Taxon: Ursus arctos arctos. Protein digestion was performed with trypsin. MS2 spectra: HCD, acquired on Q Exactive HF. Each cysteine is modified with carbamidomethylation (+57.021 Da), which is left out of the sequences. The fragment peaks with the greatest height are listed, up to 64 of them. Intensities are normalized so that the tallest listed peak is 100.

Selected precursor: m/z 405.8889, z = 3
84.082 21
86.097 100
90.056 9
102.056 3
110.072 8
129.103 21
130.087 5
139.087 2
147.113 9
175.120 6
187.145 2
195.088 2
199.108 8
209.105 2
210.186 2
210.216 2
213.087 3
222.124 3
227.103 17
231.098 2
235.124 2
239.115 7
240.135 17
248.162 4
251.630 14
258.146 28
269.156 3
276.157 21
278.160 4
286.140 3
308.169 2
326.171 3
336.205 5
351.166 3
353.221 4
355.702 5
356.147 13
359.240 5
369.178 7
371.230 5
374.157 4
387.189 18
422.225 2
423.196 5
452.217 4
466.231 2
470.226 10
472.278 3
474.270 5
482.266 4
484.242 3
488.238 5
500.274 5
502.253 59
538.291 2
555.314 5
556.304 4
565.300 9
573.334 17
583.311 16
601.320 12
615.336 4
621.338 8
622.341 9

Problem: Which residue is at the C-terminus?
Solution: Lysine, K.

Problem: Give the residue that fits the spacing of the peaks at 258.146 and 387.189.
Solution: The spacing of 129.043 matches glutamate (E), whose residue mass is 129.043.

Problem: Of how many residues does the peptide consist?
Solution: Residues: 10.

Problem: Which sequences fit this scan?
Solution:
1. EKETIIPEEK [99%]

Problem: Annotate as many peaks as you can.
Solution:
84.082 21 imm K-NH3
86.097 100 imm L/I
90.056 9 unknown
102.056 3 a1
110.072 8 unknown
129.103 21 y1-H2O
130.087 5 y1-NH3
139.087 2 unknown
147.113 9 y1
175.120 6 unknown
187.145 2 unknown
195.088 2 unknown
199.108 8 internal-PE-CO
209.105 2 unknown
210.186 2 unknown
210.216 2 unknown
213.087 3 internal-ET-H2O
222.124 3 unknown
227.103 17 internal-PE
231.098 2 internal-ET
235.124 2 unknown
239.115 7 unknown
240.135 17 b2-H2O
248.162 4 unknown
251.630 14 y4++
258.146 28 b2
269.156 3 unknown
276.157 21 y2
278.160 4 unknown
286.140 3 unknown
308.169 2 y5++
326.171 3 unknown
336.205 5 unknown
351.166 3 unknown
353.221 4 unknown
355.702 5 unknown
356.147 13 internal-PEE
359.240 5 unknown
369.178 7 b3-H2O
371.230 5 unknown
374.157 4 unknown
387.189 18 b3
422.225 2 unknown
423.196 5 unknown
452.217 4 unknown
466.231 2 unknown
470.226 10 b4-H2O
472.278 3 internal-KETI
474.270 5 unknown
482.266 4 unknown
484.242 3 y4-H2O
488.238 5 b4
500.274 5 unknown
502.253 59 y4
538.291 2 unknown
555.314 5 unknown
556.304 4 unknown
565.300 9 unknown
573.334 17 unknown
583.311 16 b5-H2O
601.320 12 b5
615.336 4 y5
621.338 8 unknown
622.341 9 unknown

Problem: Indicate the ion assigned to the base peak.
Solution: You are looking at imm L/I at m/z 86.097, which corresponds to the immonium ion of leucine or isoleucine.

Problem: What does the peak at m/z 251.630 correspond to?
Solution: You are looking at y4++ at m/z 251.630, which corresponds to the last 4 residues (PEEK), charge 2+.

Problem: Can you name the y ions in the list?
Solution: y1, y2, y4 and y5.

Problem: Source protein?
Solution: Mimecan (OGN, A0A384C2K8, Ursus maritimus), residues 123 to 132.